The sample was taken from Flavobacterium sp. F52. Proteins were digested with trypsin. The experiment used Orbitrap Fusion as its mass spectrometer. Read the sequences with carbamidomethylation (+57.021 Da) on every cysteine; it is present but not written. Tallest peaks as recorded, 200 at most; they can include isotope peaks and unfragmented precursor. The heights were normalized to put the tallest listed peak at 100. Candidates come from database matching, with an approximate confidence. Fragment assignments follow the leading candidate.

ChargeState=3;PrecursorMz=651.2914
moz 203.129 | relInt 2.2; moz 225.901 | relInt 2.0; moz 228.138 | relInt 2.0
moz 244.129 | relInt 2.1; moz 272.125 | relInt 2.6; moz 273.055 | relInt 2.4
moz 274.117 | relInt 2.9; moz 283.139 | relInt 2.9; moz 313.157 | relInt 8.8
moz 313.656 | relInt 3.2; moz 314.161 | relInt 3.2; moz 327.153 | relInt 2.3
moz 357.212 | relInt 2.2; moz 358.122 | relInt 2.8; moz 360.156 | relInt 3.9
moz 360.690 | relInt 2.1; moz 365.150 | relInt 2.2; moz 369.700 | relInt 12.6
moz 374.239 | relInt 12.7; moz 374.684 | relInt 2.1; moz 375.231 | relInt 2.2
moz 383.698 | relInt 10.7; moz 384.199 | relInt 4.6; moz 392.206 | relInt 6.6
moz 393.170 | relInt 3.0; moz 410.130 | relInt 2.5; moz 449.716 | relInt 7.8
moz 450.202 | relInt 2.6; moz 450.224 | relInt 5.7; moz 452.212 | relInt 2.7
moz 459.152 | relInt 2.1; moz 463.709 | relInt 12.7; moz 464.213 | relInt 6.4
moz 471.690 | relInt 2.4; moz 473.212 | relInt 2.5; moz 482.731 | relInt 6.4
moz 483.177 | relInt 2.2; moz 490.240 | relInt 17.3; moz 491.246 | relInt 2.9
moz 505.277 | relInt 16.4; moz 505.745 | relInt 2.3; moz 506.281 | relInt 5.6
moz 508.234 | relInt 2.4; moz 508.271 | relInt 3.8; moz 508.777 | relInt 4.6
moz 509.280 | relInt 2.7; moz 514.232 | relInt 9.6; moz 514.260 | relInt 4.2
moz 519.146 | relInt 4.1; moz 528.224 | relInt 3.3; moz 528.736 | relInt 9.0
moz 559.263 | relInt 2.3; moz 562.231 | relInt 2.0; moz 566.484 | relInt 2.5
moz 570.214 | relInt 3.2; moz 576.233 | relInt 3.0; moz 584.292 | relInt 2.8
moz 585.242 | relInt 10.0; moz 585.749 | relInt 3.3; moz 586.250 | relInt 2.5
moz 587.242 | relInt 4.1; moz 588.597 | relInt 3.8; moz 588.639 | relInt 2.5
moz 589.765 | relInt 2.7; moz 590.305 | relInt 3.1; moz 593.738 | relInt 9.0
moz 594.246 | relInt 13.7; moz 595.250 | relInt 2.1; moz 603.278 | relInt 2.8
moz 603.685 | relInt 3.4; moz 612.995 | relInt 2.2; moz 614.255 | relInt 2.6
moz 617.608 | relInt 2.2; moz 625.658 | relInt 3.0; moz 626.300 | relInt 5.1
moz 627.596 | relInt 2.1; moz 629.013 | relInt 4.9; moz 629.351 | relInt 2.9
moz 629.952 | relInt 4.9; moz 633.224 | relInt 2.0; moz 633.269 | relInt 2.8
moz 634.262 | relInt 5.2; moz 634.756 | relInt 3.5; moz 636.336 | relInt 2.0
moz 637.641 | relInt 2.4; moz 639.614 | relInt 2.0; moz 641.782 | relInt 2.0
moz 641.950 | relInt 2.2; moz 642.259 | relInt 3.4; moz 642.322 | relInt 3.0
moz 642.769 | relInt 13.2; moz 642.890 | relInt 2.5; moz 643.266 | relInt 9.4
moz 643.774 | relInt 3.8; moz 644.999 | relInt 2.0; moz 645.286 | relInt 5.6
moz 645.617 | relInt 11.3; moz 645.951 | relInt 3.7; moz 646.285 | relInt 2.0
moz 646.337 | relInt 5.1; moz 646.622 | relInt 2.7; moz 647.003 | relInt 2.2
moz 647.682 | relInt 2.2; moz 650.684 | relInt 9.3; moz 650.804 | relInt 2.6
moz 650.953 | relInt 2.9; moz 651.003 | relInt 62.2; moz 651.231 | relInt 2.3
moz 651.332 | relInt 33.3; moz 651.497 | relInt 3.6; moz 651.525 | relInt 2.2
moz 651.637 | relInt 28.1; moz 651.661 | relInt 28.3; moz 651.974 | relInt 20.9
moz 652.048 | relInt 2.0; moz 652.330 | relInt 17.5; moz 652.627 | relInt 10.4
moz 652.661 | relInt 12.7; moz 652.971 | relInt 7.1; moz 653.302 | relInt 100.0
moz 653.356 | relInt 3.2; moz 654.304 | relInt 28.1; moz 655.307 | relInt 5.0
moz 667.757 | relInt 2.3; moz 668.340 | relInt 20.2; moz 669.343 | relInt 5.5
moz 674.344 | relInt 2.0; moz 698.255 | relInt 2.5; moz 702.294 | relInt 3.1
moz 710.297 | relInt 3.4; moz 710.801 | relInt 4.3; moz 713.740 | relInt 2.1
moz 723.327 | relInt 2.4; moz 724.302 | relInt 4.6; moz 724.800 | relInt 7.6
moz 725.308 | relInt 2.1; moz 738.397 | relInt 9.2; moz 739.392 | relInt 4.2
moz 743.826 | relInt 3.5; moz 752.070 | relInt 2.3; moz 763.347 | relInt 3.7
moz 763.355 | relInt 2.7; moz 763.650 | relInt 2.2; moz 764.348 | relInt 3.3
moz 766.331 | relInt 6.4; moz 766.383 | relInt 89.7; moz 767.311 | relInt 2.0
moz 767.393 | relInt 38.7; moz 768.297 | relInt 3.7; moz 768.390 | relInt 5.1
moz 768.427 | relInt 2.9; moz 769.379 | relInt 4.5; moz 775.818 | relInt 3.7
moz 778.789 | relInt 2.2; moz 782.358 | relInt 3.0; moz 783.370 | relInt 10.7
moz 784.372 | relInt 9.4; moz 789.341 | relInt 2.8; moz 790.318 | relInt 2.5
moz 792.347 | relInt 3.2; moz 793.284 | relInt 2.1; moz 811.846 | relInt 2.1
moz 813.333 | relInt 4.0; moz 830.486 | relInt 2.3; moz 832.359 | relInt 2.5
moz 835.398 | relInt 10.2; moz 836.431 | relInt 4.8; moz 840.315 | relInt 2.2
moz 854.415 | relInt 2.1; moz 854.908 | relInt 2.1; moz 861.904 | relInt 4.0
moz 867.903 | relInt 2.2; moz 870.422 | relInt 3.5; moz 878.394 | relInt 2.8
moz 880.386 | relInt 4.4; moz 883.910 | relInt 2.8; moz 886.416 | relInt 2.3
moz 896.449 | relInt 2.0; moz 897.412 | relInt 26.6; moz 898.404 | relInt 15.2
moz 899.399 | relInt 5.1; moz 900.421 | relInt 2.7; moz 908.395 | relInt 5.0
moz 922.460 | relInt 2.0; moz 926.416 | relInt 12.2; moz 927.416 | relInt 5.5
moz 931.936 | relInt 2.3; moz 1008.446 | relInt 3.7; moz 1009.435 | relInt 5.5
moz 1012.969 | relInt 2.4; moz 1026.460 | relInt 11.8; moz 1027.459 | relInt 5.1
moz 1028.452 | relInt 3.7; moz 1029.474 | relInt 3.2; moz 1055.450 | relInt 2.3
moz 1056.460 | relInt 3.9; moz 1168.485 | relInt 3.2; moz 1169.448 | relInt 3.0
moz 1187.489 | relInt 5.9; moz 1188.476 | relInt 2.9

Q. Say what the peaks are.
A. {"653.302": "b5", "766.383": "b6", "767.393": "b6 iso1", "654.304": "b5 iso1", "897.412": "y7", "668.340": "y5", "490.240": "b4", "505.277": "y4", "642.769": "b10^2+", "463.709": "b7^2+", "374.239": "y3", "926.416": "b7", "1026.460": "y8", "645.617": "prec-NH3^3+", "783.370": "y6", "383.698": "b6^2+", "585.242": "y9-NH3^2+", "643.266": "b10^2+ iso1", "784.372": "y6 iso1", "593.738": "y9^2+", "724.800": "b11^2+ iso1", "464.213": "b7^2+ iso1", "766.331": "y6-NH3", "645.286": "prec-H2O^3+", "506.281": "y4 iso1", "927.416": "b7 iso1", "669.343": "y5 iso1", "1009.435": "y8-NH3", "634.262": "b10-NH3^2+", "768.390": "b6 iso2", "1027.459": "a8", "908.395": "b7-H2O", "655.307": "b5 iso2", "384.199": "b6^2+ iso1", "724.302": "b11^2+", "880.386": "y7-NH3", "519.146": "internal CEND", "643.774": "b10^2+ iso2", "645.951": "prec-NH3^3+ iso1", "1008.446": "y8-H2O", "585.749": "y9-NH3^2+ iso1", "528.224": "b8^2+", "1168.485": "y9-H2O", "1169.448": "y9-NH3", "491.246": "b4 iso1", "646.622": "prec-NH3^3+ iso3", "473.212": "b4-NH3", "586.250": "y9-NH3^2+ iso2", "1055.450": "b8", "327.153": "b5^2+", "357.212": "y3-NH3", "244.129": "y2-NH3", "725.308": "b11^2+ iso2", "641.782": "y10-NH3^2+", "646.285": "prec-NH3^3+ iso2"}

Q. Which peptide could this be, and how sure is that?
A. FRGEYLCENDYMLNK
Match confidence: very high

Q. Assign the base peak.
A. The peak at m/z 653.302 is the ion b5, which here means the first 5 residues (FRGEY), charge 1+.

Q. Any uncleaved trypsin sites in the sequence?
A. The missed-cleavage count is 1, with no cut after R2.

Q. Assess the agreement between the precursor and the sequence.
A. The error is -4.1 ppm, given a calculated m/z of 651.2941.